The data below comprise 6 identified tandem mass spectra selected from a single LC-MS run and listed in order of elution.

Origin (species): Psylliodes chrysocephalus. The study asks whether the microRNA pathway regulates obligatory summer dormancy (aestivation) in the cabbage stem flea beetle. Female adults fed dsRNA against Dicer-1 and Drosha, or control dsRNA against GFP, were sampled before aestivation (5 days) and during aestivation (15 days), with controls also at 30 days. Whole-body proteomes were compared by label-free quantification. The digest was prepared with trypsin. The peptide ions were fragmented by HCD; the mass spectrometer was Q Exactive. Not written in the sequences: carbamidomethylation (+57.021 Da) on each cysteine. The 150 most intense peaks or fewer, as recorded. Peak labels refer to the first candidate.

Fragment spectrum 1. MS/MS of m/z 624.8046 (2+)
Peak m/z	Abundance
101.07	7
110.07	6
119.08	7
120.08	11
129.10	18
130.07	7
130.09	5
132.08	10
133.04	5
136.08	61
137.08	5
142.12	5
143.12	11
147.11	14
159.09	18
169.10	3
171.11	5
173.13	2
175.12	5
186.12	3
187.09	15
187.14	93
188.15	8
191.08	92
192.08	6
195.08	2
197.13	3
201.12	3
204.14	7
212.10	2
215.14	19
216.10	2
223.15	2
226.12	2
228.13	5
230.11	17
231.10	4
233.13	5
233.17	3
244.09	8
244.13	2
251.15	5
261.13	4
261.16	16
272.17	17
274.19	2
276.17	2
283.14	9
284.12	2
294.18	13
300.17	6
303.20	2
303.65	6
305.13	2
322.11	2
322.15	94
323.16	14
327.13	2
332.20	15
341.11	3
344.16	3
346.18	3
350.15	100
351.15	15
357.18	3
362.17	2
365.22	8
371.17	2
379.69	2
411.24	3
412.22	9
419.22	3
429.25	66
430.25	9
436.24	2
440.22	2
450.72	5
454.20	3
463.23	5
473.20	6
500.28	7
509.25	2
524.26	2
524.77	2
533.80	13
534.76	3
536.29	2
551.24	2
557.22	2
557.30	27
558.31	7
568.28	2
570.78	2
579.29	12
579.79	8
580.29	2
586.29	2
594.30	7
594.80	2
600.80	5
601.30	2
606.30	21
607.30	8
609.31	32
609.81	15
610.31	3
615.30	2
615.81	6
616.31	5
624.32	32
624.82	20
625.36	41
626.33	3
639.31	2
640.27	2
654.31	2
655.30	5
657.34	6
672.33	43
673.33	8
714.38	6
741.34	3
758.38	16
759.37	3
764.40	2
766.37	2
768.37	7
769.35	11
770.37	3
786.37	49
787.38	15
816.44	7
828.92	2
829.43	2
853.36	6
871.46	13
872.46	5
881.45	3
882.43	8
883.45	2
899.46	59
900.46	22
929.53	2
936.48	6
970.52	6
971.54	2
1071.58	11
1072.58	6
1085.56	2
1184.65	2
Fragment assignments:
147.11 y(1)
261.16 y(2)
332.20 y(3)
429.25 y(4)
500.28 y(5)
557.30 y(6)
672.33 y(7)
786.37 y(8)
899.46 y(9)
350.15 b(2)
463.23 b(3)
129.10 y(1)-18
130.09 y(1)-17
244.13 y(2)-17
411.24 y(4)-18
412.22 y(4)-17
655.30 y(7)-17
769.35 y(8)-17
882.43 y(9)-17
534.76 y(10)-17(2+)
322.15 a(2)
169.10 int. AP
226.12 int. GAP
228.13 int. LN
244.09 int. N[Deamidated]GA
272.17 int. WL-28
283.14 int. PAN
300.17 int. WL
136.08 Y immonium
159.09 W immonium
137.08 Y immonium isotope
323.16 a(2) isotope
351.15 b(2) isotope
430.25 y(4) isotope
558.31 y(6) isotope
673.33 y(7) isotope
787.38 y(8) isotope
900.46 y(9) isotope
Sequences that fit:
1. YWLNN[Deamidated]GAPANK: firm
Modified residues: deamidation on N5

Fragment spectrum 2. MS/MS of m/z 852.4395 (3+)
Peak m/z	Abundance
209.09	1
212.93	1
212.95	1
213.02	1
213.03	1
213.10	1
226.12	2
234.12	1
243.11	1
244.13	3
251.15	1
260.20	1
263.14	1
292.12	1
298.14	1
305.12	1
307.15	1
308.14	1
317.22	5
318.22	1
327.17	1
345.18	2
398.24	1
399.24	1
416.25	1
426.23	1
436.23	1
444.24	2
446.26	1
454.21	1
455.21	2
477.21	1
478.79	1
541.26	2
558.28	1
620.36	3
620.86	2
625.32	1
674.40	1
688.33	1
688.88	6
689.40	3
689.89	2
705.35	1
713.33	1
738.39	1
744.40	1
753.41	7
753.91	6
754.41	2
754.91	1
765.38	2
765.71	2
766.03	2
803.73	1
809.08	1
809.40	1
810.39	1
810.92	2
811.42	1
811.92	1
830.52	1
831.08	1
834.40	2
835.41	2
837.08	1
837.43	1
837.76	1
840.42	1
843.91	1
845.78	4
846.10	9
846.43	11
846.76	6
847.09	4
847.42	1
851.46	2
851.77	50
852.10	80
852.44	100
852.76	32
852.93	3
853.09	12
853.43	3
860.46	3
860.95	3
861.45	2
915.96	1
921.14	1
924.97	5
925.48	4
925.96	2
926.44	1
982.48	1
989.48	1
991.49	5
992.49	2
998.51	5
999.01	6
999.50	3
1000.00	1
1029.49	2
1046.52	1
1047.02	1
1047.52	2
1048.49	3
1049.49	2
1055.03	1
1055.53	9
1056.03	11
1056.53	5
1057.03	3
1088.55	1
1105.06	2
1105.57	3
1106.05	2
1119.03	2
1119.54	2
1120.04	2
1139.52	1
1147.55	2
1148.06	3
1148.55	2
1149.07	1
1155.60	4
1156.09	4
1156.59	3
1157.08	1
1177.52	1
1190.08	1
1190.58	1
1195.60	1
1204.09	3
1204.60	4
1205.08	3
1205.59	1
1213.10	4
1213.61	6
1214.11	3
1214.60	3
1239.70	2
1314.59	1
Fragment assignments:
260.20 y(2)
317.22 y(3)
446.26 y(4)
1239.70 y(11)
620.36 y(11)(2+)
688.88 y(12)(2+)
753.41 y(13)(2+)
810.92 y(14)(2+)
860.46 y(15)(2+)
924.97 y(16)(2+)
998.51 y(17)(2+)
1055.53 y(18)(2+)
1105.06 y(19)(2+)
1155.60 y(20)(2+)
1213.10 y(21)(2+)
244.13 b(2)
345.18 b(3)
444.24 b(4)
558.28 b(5)
705.35 b(6)
834.40 b(7)
1048.49 b(9)
1177.52 b(10)
1314.59 b(11)
1119.03 b(19)(2+)
1147.55 b(20)(2+)
1204.09 b(21)(2+)
744.40 y(13)-18(2+)
915.96 y(16)-18(2+)
1046.52 y(18)-18(2+)
1204.60 y(21)-17(2+)
226.12 b(2)-18
327.17 b(3)-18
426.23 b(4)-18
541.26 b(5)-17
688.33 b(6)-17
989.48 b(17)-17(2+)
1195.60 b(21)-17(2+)
416.25 a(4)
845.78 prec-18(3+)
846.10 prec-17(3+)
851.77 prec(3+)
318.22 y(3) isotope
620.86 y(11)(2+) isotope
753.91 y(13)(2+) isotope
754.41 y(13)(2+) 2nd isotope
754.91 y(13)(2+) 3rd isotope
811.42 y(14)(2+) isotope
811.92 y(14)(2+) 2nd isotope
835.41 b(7) isotope
852.10 prec(3+) isotope
852.44 prec(3+) 2nd isotope
925.48 y(16)(2+) isotope
999.01 y(17)(2+) isotope
999.50 y(17)(2+) 2nd isotope
1000.00 y(17)(2+) 3rd isotope
1047.02 y(18)-18(2+) isotope
1047.52 y(18)-18(2+) 2nd isotope
1049.49 b(9) isotope
1056.03 y(18)(2+) isotope
1056.53 y(18)(2+) 2nd isotope
1057.03 y(18)(2+) 3rd isotope
1119.54 b(19)(2+) isotope
1120.04 b(19)(2+) 2nd isotope
1148.06 b(20)(2+) isotope
1148.55 b(20)(2+) 2nd isotope
1156.09 y(20)(2+) isotope
1156.59 y(20)(2+) 2nd isotope
1157.08 y(20)(2+) 3rd isotope
1213.61 y(21)(2+) isotope
1214.11 y(21)(2+) 2nd isotope
Sequences that fit:
1. KDTVNFEVDEHPRPQTTLEGLK with an M+2 precursor: firm
Modified residues: none

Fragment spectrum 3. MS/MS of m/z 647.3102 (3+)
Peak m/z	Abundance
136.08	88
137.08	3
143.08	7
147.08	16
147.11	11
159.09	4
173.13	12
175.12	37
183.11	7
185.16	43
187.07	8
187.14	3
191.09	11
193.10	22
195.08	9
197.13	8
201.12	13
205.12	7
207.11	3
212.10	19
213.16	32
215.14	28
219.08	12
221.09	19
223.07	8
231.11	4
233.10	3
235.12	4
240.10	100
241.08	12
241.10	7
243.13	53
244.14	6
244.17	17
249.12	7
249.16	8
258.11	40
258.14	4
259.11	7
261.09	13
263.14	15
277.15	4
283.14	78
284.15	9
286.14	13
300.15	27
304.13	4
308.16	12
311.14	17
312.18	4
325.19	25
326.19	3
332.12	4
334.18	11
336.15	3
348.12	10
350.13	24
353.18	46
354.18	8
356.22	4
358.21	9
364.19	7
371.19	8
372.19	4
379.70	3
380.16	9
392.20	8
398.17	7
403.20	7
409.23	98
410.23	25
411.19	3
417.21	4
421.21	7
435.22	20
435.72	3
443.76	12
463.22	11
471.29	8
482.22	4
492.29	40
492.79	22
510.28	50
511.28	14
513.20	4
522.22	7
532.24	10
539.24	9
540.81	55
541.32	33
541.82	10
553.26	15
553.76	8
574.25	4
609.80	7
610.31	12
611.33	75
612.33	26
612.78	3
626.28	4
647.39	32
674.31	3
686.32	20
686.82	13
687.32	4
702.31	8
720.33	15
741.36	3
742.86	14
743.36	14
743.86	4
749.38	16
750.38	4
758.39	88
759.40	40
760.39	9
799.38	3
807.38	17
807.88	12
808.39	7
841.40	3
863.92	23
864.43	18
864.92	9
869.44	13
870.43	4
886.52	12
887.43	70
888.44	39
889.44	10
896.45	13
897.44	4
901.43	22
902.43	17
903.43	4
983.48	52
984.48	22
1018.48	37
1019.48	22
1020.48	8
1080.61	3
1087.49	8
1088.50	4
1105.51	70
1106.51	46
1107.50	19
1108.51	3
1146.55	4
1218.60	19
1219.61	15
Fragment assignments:
175.12 y(1)
312.18 y(2)
409.23 y(3)
205.12 y(3)(2+)
510.28 y(4)
611.33 y(5)
758.39 y(6)
379.70 y(6)(2+)
887.43 y(7)
1018.48 y(8)
1105.51 y(9)
553.26 y(9)(2+)
1218.60 y(10)
609.80 y(10)(2+)
258.11 b(2)
371.19 b(3)
392.20 y(3)-17
741.36 y(6)-17
869.44 y(7)-18
435.22 y(7)-18(2+)
1087.49 y(9)-18
240.10 b(2)-18
353.18 b(3)-18
482.22 b(4)-18
539.24 b(5)-18
702.31 b(6)-18
173.13 int. LS-28
183.11 int. LS-18
187.07 int. EG
191.09 int. SM-28
193.10 int. GY-28
201.12 int. LS
215.14 int. LE-28
219.08 int. SM
221.09 int. GY
231.11 int. FT-18
233.10 int. ME-28
243.13 int. LE
249.12 int. FT
249.16 int. YL-28
261.09 int. ME
277.15 int. YL
300.15 int. LEG
332.12 int. EGY-18
334.18 int. GYL
348.12 int. SME
350.13 int. EGY
364.19 int. YLS
421.21 int. GYLS
463.22 int. LEGY
136.08 Y immonium
137.08 Y immonium isotope
241.10 b(2)-18 isotope
244.14 int. LE isotope
259.11 b(2) isotope
354.18 b(3)-18 isotope
410.23 y(3) isotope
435.72 y(7)-18(2+) isotope
511.28 y(4) isotope
553.76 y(9)(2+) isotope
610.31 y(10)(2+) isotope
612.33 y(5) isotope
759.40 y(6) isotope
888.44 y(7) isotope
889.44 y(7) 2nd isotope
1019.48 y(8) isotope
1088.50 y(9)-18 isotope
1106.51 y(9) isotope
1219.61 y(10) isotope
Sequences that fit:
1. EQLEGYLSMEFTTPHR with an M+2 precursor: firm
Modified residues: none

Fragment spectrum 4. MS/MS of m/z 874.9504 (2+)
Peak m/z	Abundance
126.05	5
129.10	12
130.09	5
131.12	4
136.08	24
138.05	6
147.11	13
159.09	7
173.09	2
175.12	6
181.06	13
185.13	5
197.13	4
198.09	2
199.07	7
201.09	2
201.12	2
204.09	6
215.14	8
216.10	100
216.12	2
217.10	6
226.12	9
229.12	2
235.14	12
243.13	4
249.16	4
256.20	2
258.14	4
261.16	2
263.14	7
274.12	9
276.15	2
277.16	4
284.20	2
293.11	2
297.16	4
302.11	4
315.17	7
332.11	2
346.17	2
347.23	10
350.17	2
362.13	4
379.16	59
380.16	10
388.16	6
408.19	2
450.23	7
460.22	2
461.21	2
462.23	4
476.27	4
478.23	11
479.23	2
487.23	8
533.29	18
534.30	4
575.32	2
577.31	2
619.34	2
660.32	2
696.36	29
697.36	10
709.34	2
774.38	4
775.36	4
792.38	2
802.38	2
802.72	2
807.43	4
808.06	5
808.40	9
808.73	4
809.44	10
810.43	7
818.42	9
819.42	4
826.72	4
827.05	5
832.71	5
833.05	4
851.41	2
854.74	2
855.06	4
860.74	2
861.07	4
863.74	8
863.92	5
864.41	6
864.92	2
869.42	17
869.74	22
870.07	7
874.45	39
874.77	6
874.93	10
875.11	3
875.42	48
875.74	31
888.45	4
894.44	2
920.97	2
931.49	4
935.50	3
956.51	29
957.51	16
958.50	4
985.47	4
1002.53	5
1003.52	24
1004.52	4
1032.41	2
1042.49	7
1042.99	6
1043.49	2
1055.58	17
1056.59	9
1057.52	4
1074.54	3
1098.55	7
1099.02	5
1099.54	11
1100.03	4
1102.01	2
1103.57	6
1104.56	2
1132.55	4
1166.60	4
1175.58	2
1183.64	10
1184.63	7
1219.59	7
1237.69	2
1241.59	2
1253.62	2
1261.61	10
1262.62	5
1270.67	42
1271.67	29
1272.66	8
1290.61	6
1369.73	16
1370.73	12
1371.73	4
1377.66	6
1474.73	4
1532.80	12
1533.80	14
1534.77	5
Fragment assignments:
147.11 y(1)
347.23 y(3)
476.27 y(4)
533.29 y(5)
696.36 y(6)
809.44 y(7)
956.51 y(8)
1055.58 y(9)
1183.64 y(10)
1270.67 y(11)
1369.73 y(12)
1532.80 y(13)
216.10 b(2)
379.16 b(3)
478.23 b(4)
792.38 b(7)
129.10 y(1)-18
130.09 y(1)-17
198.09 b(2)-18
199.07 b(2)-17
362.13 b(3)-17
461.21 b(4)-17
774.38 b(7)-18
775.36 b(7)-17
450.23 a(4)
874.45 prec(2+)
201.12 int. SL
235.14 int. YV-28
249.16 int. IY-28
263.14 int. YV
277.16 int. IY
297.16 int. VSQ-18
315.17 int. VSQ
350.17 int. YVS
462.23 int. SQVF
136.08 Y immonium
217.10 b(2) isotope
380.16 b(3) isotope
479.23 b(4) isotope
534.30 y(5) isotope
697.36 y(6) isotope
957.51 y(8) isotope
1056.59 y(9) isotope
1271.67 y(11) isotope
1370.73 y(12) isotope
1371.73 y(12) 2nd isotope
1533.80 y(13) isotope
Sequences that fit:
1. SQYVSQVFIYGESLK with an M+1 precursor: firm
Modified residues: none

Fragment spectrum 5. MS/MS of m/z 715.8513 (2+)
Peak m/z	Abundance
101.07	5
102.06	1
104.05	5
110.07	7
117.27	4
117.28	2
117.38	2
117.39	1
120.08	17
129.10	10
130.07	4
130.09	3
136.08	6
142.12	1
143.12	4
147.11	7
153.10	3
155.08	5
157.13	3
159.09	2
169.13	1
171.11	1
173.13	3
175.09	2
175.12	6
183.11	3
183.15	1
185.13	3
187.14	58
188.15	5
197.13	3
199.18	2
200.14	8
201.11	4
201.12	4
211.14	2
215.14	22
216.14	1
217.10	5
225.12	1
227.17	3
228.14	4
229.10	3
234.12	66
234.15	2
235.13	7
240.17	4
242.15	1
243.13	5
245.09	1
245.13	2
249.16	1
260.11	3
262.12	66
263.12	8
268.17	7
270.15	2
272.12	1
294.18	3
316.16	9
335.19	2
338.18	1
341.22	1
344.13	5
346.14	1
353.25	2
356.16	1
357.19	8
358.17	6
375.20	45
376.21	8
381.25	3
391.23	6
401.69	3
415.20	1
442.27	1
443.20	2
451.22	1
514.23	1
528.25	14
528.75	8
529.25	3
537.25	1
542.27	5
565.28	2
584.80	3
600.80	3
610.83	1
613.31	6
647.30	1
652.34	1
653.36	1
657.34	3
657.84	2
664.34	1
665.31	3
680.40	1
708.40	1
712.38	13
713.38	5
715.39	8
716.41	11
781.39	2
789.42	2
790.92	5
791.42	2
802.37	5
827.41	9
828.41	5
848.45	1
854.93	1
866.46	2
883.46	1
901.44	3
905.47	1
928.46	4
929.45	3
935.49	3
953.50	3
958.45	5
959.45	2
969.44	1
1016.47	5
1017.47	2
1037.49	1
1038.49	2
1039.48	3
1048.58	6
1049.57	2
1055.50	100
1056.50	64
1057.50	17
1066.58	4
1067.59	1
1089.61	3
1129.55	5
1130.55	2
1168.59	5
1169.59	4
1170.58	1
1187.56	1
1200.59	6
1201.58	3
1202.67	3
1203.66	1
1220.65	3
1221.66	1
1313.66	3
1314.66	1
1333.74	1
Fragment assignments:
175.12 y(1)
338.18 y(2)
542.27 y(4)
613.31 y(5)
712.38 y(6)
827.41 y(7)
958.45 y(8)
1055.50 y(9)
528.25 y(9)(2+)
1168.59 y(10)
584.80 y(10)(2+)
262.12 b(2)
375.20 b(3)
1037.49 y(9)-18
245.09 b(2)-17
357.19 b(3)-18
358.17 b(3)-17
234.12 a(2)
143.12 int. VA-28
171.11 int. VA
183.15 int. IP-28
201.11 int. PM-28
211.14 int. IP
228.14 int. VAG
229.10 int. PM
344.13 int. PMD
443.20 int. PMDV
514.23 int. PMDVA
104.05 M immonium
120.08 F immonium
136.08 Y immonium
235.13 a(2) isotope
263.12 b(2) isotope
376.21 b(3) isotope
528.75 y(9)(2+) isotope
529.25 y(9)(2+) 2nd isotope
713.38 y(6) isotope
828.41 y(7) isotope
959.45 y(8) isotope
1038.49 y(9)-18 isotope
1056.50 y(9) isotope
1057.50 y(9) 2nd isotope
1169.59 y(10) isotope
Sequences that fit:
1. NFIPMDVAGFYR with an M+1 precursor: good
Modified residues: none

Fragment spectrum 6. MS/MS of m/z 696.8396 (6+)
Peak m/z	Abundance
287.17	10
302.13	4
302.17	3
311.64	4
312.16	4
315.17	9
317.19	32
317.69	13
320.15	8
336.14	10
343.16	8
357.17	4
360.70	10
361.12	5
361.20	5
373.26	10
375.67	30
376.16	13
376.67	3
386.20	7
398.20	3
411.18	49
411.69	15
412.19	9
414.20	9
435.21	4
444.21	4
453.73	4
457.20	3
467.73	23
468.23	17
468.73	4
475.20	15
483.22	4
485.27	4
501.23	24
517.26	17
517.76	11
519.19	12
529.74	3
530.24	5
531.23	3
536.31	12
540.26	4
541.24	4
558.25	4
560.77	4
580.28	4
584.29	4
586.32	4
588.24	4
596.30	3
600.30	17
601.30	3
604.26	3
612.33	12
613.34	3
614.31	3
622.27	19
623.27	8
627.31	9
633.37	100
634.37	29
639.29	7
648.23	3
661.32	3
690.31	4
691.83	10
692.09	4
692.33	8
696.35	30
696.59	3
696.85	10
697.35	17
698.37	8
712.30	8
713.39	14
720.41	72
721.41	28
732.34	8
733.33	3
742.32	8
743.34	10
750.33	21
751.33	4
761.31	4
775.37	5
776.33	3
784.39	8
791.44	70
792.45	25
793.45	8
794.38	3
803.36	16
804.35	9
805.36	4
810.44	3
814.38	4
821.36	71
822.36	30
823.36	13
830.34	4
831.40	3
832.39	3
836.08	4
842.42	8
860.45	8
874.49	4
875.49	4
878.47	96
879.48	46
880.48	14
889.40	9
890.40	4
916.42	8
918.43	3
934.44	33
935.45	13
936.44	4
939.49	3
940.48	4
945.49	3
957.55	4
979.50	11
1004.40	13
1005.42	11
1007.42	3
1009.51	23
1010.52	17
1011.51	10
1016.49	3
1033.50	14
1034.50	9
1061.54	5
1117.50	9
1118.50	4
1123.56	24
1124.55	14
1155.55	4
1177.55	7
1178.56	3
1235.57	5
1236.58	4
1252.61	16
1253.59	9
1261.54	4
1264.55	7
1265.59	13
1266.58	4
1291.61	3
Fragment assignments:
373.26 y(3)
536.31 y(4)
633.37 y(5)
317.19 y(5)(2+)
720.41 y(6)
360.70 y(6)(2+)
791.44 y(7)
878.47 y(8)
1009.51 y(9)
1123.56 y(10)
1252.61 y(11)
940.48 y(18)(2+)
475.20 b(5)
622.27 b(6)
750.33 b(7)
821.36 b(8)
934.44 b(9)
1033.50 b(10)
860.45 y(8)-18
1235.57 y(11)-17
775.37 y(15)-17(2+)
604.26 b(6)-18
803.36 b(8)-18
1016.49 b(10)-17
302.17 int. SLT
315.17 int. TGGV
343.16 int. VEN
361.12 int. CAE
386.20 int. SGLQ
414.20 int. GLQD
361.20 y(6)(2+) isotope
623.27 b(6) isotope
634.37 y(5) isotope
721.41 y(6) isotope
751.33 b(7) isotope
792.45 y(7) isotope
793.45 y(7) 2nd isotope
804.35 b(8)-18 isotope
805.36 b(8)-18 2nd isotope
822.36 b(8) isotope
823.36 b(8) 2nd isotope
879.48 y(8) isotope
880.48 y(8) 2nd isotope
935.45 b(9) isotope
936.44 b(9) 2nd isotope
1034.50 b(10) isotope
1124.55 y(10) isotope
1236.58 y(11)-17 isotope
Sequences that fit:
1. LCGSGFQAIVSGLQDIETGCAEISLTGGVENMSASPYVVR with an M+3 precursor: good
Modified residues: only the fixed ones